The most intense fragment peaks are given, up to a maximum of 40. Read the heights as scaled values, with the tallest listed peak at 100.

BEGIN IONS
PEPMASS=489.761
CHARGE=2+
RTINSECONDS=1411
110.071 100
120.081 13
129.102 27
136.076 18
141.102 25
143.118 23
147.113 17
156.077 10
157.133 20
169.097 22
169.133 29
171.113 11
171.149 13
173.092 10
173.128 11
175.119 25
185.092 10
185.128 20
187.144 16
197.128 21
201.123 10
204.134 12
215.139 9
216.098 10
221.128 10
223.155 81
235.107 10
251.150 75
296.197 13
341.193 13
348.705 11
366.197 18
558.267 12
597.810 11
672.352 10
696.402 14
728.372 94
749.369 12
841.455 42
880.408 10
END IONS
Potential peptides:
1) HLGIYGYR (confident, 99%)
Monoisotopic mass: 977.5083 Da; Bond coverage: 4 of 7; Precursor neutral mass: 977.507 Da; Order not fixed by the main ion series: G3-I4, Y5-Y7
Peak annotations: 110.071 H immonium, 136.076 Y immonium, 143.118 internal-LG-CO, 171.113 internal-LG, 175.119 y1, 223.155 a2, 251.150 b2, 558.267 y4, 728.372 y6, 841.455 y7

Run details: This sample is of Escherichia coli origin. The sample: material: cells; medium: M9 minimal medium with glucose; extract: TCA-acetone protein extract, FASP tryptic digest; treatment: 13C-glucose labelling; dose: 5% 13C atom abundance. Cleavage enzyme: trypsin. Instrument: Orbitrap Fusion; fragmentation: HCD.